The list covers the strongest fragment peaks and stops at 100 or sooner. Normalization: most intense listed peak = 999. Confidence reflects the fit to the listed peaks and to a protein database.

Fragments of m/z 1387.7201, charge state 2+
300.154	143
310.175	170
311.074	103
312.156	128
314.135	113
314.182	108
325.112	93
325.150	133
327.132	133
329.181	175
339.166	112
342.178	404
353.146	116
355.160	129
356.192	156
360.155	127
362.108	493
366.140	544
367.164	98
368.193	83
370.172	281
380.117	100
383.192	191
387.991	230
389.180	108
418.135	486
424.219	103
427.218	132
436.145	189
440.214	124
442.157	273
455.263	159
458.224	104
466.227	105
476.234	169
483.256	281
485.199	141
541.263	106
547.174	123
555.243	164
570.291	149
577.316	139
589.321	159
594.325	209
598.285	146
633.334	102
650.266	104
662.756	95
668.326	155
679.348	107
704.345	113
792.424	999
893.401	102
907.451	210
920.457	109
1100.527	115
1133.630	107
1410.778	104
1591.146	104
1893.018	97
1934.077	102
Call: VNQLDTQLTLNNADTLIDPTGNLYK (confidence 0.90)
Molecular formula: C120H196N32O43; Precursor error: +4.4 ppm; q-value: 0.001; Neutral mass: 2773.426 Da
Peak labels: y2 310.175, internal-DPT 314.135, a3 314.182, b3-NH3 325.150, internal-TLN 329.181, b3 342.178, internal-NQL 356.192, internal-PTGN 370.172, internal-IDPT 427.218, b4 455.263, internal-QLDT 458.224, internal-PTGNL 483.256, b5 570.291, y5 594.325, y7 792.424, y8 907.451, y10 1133.630

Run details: Sample conditions: organism: Homo sapiens; material: urine; clinical group: healthy; extract: strong anion exchange enriched chondroitin sulfate glycopeptides. For digestion, trypsin was used. Fragmentation: HCD; instrument: Orbitrap Fusion.